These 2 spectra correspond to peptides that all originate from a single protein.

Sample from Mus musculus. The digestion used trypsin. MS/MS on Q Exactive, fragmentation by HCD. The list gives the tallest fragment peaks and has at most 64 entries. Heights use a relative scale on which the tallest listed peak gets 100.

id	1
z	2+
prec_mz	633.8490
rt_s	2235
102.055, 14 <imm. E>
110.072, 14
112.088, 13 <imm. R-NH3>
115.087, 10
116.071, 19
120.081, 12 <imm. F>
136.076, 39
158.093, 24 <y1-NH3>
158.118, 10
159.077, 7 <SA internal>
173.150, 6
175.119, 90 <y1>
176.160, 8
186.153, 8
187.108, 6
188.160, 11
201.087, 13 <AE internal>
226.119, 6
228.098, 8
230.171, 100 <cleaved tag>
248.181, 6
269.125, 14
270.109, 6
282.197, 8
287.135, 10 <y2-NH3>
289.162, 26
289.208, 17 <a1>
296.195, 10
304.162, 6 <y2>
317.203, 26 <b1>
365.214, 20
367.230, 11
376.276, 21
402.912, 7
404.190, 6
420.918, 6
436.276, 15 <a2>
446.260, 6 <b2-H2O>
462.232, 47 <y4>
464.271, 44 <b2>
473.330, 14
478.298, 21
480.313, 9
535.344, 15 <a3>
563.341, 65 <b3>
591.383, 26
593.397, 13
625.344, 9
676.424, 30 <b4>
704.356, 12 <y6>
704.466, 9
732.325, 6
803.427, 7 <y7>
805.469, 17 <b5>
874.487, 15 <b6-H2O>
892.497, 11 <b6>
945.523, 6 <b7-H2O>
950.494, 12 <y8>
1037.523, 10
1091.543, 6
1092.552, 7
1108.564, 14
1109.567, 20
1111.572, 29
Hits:
1. [TMT6plex]-SFVIESAER, probability 99%

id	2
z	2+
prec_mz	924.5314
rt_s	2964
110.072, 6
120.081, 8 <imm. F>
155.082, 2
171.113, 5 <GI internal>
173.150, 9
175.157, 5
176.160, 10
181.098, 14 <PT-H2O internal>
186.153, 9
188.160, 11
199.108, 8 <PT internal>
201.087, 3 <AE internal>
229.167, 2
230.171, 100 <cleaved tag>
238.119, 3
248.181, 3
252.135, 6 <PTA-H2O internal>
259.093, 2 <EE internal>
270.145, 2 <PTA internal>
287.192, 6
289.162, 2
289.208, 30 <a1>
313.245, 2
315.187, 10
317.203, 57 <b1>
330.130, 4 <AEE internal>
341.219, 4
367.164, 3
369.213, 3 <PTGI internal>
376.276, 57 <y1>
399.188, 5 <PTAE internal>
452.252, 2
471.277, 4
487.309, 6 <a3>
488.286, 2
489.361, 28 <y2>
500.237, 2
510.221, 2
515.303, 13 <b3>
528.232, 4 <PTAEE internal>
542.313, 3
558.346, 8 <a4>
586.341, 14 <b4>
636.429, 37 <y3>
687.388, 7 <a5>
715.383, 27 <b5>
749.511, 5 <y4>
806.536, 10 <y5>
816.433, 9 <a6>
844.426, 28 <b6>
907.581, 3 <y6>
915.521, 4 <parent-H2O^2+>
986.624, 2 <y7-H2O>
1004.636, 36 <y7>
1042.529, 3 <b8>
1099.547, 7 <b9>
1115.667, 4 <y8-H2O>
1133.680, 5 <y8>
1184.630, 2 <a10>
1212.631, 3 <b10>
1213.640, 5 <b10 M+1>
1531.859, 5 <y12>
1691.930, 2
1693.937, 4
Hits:
1. [TMT6plex]-SPTAEEPTGIFLK[TMT6plex], probability 99%

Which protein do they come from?
Myosin-binding protein C, fast-type (Mybpc2, Q5XKE0).

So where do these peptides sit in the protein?
SPTAEEPTGIFLK (40-52), SFVIESAER (597-605).

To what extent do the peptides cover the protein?
The sequence coverage is 22 of 1136 residues, equal to 2%.